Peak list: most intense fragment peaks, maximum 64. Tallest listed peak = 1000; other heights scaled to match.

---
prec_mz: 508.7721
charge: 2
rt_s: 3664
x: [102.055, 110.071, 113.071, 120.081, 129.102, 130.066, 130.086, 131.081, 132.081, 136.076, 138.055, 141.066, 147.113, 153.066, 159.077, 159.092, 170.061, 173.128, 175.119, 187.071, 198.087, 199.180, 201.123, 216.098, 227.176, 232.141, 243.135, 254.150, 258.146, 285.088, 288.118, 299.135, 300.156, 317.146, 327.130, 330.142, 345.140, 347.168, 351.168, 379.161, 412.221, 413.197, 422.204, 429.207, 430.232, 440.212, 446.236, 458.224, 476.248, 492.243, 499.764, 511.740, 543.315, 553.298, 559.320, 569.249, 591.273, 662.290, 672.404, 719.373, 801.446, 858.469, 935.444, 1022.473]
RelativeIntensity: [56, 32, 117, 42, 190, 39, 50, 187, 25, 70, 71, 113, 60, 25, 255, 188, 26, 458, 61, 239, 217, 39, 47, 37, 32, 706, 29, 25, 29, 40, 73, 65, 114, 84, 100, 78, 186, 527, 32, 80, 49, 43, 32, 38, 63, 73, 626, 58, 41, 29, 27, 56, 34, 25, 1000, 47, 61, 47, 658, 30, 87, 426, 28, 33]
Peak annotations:
102.055: Imm-E
131.081: a2+
141.066: b2-H2O+
159.077: b2+
175.119: y1+
187.071: int. GE
198.087: b3-H2O+
199.180: int. IL-CO
216.098: b3+
227.176: int. IL
232.141: y2+
243.135: int. EI
288.118: int. TGE
300.156: int. GEI
317.146: a4+
327.130: b4-H2O+
330.142: y3-NH3+
345.140: b4+
347.168: y3+
429.207: y4-NH3+
430.232: a5+
440.212: b5-H2O+
446.236: y4+
458.224: b5+
499.764: parent-H2O++
553.298: b6-H2O+
559.320: y5+
672.404: y6+
801.446: y7+
858.469: y8+
Candidate peptides:
- GTGEILVN(+0.98)GR (0.99)
Modifications: deamidation on N8
Chemical formula: C42H73N13O16
Calculated mass: 1015.5298 Da
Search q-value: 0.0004
Protein match: Small ribosomal subunit protein uS9m (MRPS9, P38120)
Protein positions: 172-181
Observed mass: 1015.530 Da

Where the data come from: Biological source: Saccharomyces cerevisiae. Cleavage enzyme: trypsin. Instrument used: Orbitrap Exploris 480.